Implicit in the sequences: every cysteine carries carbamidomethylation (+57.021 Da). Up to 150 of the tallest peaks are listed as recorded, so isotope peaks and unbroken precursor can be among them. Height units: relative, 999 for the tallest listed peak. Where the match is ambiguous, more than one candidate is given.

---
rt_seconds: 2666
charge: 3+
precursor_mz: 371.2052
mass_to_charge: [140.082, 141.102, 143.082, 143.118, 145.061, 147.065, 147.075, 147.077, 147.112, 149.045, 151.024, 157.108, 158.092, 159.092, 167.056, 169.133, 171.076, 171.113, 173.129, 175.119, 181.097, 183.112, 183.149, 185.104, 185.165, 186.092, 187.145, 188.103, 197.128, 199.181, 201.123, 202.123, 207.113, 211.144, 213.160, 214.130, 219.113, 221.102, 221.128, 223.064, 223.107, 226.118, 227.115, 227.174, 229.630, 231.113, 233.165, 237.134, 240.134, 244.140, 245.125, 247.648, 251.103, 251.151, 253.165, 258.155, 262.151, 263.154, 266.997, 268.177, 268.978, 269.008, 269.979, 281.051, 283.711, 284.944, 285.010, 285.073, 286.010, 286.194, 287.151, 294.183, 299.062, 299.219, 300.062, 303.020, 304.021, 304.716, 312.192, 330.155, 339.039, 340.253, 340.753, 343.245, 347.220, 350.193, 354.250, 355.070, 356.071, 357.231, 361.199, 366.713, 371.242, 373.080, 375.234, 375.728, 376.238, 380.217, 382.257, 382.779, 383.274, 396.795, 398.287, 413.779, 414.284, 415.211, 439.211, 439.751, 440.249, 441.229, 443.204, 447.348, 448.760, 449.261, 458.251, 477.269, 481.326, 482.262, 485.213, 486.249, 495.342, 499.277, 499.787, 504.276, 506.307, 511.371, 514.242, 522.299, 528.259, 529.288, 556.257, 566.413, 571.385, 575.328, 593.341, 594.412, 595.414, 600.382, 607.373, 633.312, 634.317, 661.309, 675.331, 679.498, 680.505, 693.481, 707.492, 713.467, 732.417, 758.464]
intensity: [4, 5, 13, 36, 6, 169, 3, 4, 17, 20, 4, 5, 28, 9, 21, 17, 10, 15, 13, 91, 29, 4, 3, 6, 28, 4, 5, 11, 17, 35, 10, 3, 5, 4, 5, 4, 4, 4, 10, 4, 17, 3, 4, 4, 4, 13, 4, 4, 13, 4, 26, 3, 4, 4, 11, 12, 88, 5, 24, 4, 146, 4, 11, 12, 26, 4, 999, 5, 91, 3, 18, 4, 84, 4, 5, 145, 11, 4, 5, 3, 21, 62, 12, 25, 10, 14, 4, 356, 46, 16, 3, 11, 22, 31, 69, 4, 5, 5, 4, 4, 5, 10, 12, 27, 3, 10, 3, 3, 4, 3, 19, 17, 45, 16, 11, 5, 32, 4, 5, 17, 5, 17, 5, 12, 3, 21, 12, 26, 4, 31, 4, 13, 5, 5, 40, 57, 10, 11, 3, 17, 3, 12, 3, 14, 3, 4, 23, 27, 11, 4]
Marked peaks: 175.119 y1 +R; 262.151 y2 +S; 375.234 y3 +I; 522.299 y4 +F; 593.341 y5 +A; 448.760 y7++ +FR; 157.108 y1-H2O; 158.092 y1-NH3; 244.140 y2-H2O; 245.125 y2-NH3; 575.328 y5-H2O; 732.417 y6-NH3; 366.713 y6-NH3++; 439.751 y7-H2O++; 440.249 y7-NH3++; 188.103 a2; 263.154 y2 13C; 376.238 y3 13C; 449.261 y7++ 13C
Likeliest peptide: NTFRAFISR (highly likely)
Monoisotopic mass: 1110.5934 Da
Precursor mass error: +0.3 ppm
Bonds covered: 6 of 8
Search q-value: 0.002
Protein: Vanin 2 (VNN1, A0A5F5Q314)
Protein positions: 335-343
Species: Equus caballus
Precursor neutral mass: 1110.594 Da
Residues the ladder does not order: N1-T2, F3-R4

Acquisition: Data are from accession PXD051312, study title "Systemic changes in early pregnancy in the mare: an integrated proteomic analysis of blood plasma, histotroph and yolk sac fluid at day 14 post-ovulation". The sample was obtained from Equus caballus. The digest was prepared with trypsin. Note that fragmentation was by HCD.